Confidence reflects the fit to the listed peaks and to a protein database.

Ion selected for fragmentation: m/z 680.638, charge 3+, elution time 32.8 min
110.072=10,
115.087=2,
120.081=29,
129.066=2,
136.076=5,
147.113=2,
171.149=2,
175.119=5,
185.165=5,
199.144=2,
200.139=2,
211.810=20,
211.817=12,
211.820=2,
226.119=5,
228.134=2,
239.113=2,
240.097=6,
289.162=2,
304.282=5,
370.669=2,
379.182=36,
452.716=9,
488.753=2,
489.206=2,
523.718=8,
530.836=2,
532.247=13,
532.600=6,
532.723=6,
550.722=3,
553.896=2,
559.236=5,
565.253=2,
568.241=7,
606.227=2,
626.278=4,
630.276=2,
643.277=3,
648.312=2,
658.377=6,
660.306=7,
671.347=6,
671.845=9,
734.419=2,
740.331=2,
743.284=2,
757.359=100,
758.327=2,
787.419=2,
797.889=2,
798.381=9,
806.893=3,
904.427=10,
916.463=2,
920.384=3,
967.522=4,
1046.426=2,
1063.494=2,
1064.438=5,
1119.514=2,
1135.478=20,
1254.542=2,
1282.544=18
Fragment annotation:
F immonium 120.081
Y immonium 136.076
y(1) 175.119
internal PQ 226.119
y(2) 289.162
y(7)-NH3++ 370.669
y(7)++ 379.182
y(8)++ 452.716
b(8)++ 489.206
b(9)-H2O++ 523.718
y(5) 532.247
b(9)++ 532.723
b(10)-H2O++ 559.236
b(10)++ 568.241
b(5) 643.277
y(6) 660.306
y(7)-NH3 740.331
y(7) 757.359
y(8) 904.427
b(7) 920.384
b(9)-H2O 1046.426
b(9) 1064.438
y(11) 1119.514
b(10) 1135.478
a(11) 1254.542
b(11) 1282.544
Likeliest peptide: DNRQENYGSAFPQGGENR via the M+1 peak
ID confidence: 0.90
Other possibilities: none found
Monoisotopic mass: 2037.8889 Da; Bond coverage: 10 of 17; Measured neutral mass: 2038.892 Da (M+1 peak)

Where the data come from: Taxonomy: Homo sapiens. U2OS cells expressing lysine-deficient SUMO (K0-SUMO); SUMO-conjugated proteins purified, digested with Lys-C, SUMO-modified peptides enriched, measured unfractionated and in fractions F0-F6 on a Q Exactive HF. The sample: strain: U2OS; material: cells; extract: SUMO-modified peptides enriched; method: Q Exactive HF, fractionated; fraction: fraction 1. The spectra were recorded with HCD fragmentation.